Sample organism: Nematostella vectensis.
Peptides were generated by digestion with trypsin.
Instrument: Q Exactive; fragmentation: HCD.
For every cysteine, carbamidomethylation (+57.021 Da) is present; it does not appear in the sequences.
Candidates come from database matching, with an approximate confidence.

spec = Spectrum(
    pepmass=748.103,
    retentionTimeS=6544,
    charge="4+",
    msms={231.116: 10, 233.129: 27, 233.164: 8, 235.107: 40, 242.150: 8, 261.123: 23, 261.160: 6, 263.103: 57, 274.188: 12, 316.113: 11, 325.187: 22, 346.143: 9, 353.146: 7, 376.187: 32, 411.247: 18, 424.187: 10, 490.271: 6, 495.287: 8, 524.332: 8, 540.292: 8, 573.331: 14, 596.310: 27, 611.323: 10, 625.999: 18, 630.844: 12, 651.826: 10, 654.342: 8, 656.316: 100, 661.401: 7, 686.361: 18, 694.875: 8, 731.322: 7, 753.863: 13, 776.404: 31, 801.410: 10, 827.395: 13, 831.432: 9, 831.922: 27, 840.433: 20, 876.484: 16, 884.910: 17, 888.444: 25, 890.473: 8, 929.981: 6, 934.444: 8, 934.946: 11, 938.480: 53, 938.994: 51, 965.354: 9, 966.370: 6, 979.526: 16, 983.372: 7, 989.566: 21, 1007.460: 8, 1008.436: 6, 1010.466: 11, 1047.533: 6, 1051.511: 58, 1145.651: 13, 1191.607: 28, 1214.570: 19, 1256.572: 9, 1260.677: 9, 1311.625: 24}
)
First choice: MVDFCGWSMPVQYQDGVLQSHLHVR [0.99]
Modifications: only the fixed ones
Molecular formula: C132H197N37O37S3
Explained intensity: 29%
Backbone bonds with an ion: 15 of 24
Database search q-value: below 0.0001
Source protein: Aminomethyltransferase (NEMVEDRAFT_v1g137645, A7SY95)
Residues: 17-41
Taxon: Nematostella vectensis
Neutral mass: 2988.383 Da
Order not shown by the fragments: M1-V2, F4-W7, P10-V11, G16-V17, Q19-H21, V24-R25
Assigned peaks:
274.19  y2
411.25  y3
524.33  y4
876.48  y7
989.57  y8
495.29  y8 2+
1145.65  y10
573.33  y10 2+
1260.68  y11
630.84  y11 2+
694.88  y12 2+
776.40  y13 2+
840.43  y14 2+
626.00  y16 3+
1047.53  y18 2+
231.12  b2
346.14  b3
983.37  b8
686.36  y12-NH3 2+
831.43  y14-H2O 2+
831.92  y14-NH3 2+
929.98  y16-NH3 2+
965.35  b8-H2O
325.19  internal PVQ
Looks chimeric with: DFLVDFGEEPDGPTLAHEVR (3+), giving b2 263.10, b3 376.19, y4 540.29, y5 611.32, y9 979.53, y11 1191.61